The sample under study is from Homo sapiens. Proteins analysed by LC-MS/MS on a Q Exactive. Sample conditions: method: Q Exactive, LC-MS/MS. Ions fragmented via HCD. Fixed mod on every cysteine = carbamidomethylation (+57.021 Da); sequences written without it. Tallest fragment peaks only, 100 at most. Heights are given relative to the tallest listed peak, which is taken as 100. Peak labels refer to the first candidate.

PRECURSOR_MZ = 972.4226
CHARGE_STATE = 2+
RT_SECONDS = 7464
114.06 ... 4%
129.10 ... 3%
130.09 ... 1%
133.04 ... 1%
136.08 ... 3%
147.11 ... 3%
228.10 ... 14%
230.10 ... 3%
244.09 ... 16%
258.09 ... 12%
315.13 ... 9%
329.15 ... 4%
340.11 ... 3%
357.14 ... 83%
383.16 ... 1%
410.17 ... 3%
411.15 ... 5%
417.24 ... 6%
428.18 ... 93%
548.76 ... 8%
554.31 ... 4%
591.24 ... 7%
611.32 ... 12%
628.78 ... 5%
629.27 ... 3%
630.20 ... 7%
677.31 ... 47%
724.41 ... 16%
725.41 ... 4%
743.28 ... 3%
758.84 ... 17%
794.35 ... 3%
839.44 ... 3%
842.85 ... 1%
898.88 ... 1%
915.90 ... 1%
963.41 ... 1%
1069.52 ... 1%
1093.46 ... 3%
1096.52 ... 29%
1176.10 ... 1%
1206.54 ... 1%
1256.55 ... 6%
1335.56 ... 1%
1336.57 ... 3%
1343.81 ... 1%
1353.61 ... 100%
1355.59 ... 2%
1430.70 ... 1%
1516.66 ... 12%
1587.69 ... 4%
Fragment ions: y3 +RLE = 417.24 | y4 +H = 554.31 | y5 +G = 611.32 | y6 +I = 724.41 | y7 +D = 839.44 | y9 +PC = 1096.52 | y9++ = 548.76 | y10 +C = 1256.55 | y10++ = 628.78 | y11 +P = 1353.61 | y11++ = 677.31 | y12 +Y = 1516.66 | y12++ = 758.84 | y13 +A = 1587.69 | y13++ = 794.35 | y15++ +NE = 915.90 | b1 +[Acetyl]-A = 114.06 | b2 +N = 228.10 | b3 +E = 357.14 | b4 +A = 428.18 | b5 +Y = 591.24 | b15++ = 898.88 | y11-NH3 = 1336.57 | b3-NH3 = 340.11 | b4-H2O = 410.17 | b4-NH3 = 411.15 | a3 = 329.15 | p-H2O++ = 963.41 | int(PC-CO) = 230.10 | int(NE) = 244.09 | int(PC) = 258.09 | int(NEA) = 315.13 | int(PCPCD) = 630.20 | int(PCPCDI) = 743.28 | Imm-C(cam) = 133.04 | Imm-Y = 136.08
Putative peptide: [Acetyl]-ANEAYPCPCDIGHRLE, probability 99%
PTMs: acetylation on the N-terminus; Molecular formula: C81H122N24O28S2; Calculated mass: 1942.8302 Da; Mass error: +0.2 ppm; Matched intensity: 95%; From protein: Carboxymethylenebutenolidase homolog (CMBL, Q96DG6); Precursor neutral mass: 1942.831 Da